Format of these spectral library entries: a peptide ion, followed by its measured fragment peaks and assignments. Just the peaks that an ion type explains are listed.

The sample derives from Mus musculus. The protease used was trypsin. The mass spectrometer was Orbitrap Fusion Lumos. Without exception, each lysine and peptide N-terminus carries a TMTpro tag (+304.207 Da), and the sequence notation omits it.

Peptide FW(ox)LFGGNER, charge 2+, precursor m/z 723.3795
112.087 8 imm(R-17)
120.080 69 imm(F)
157.108 6 y1-18
175.119 76 y1
287.134 7 y2-17
305.214 50 tag ion
401.177 15 y3-17
424.287 56 a1
452.282 100 b1
463.233 8 internal W(ox)LF
475.226 10 y4
515.222 11 y5-17
532.246 23 y5
654.357 30 b2
662.288 7 y6-17
679.316 27 y6
739.444 13 a3
767.440 33 b3
792.400 19 y7
886.509 8 a4
914.508 16 b4
971.523 9 b5
976.462 87 y8-18
994.470 71 y8
1028.548 7 b6
Chance of being right: 90%

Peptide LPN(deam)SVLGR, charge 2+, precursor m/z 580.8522
112.087 3 imm(R-17)
157.108 2 y1-18
158.091 8 y1-17
175.119 23 y1
215.113 8 y2-17
232.140 4 y2
282.108 3 internal PN(deam)S-18
300.118 4 internal PN(deam)S
300.192 2 internal SVL
305.214 36 tag ion
328.198 10 y3-17
345.224 4 y3
390.303 18 a1
399.187 6 internal PN(deam)SV
418.298 56 b1
444.293 2 y4
512.271 5 internal PN(deam)SVL
513.312 3 y5-18
531.324 100 y5
629.331 3 y6-17
630.378 29 b3
699.401 5 b4-18
717.410 18 b4
726.379 5 y7-17
743.406 43 y7
788.482 4 a5
798.466 3 b5-18
816.478 18 b5
Chance of being right: 99%

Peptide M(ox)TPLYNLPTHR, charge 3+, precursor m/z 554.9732
110.071 19 imm(H)
136.076 49 imm(Y)
158.092 15 y1-17
175.119 61 y1
255.642 8 y4^2
305.214 15 tag ion
413.226 13 y3
489.300 15 b2-64
493.250 4 y4-17
510.279 100 y4
535.287 13 b2-18
553.298 82 b2
622.354 13 a3
623.363 21 y5
699.438 14 b4-64
720.384 5 y6-17
735.438 11 a4
737.405 40 y6
763.435 51 b4
883.444 7 y7-17
900.469 42 y7
926.499 15 b5
976.544 8 b6-64
1013.549 8 y8
1040.540 13 b6
1110.600 5 y9
1488.781 7 b10
Chance of being right: 90%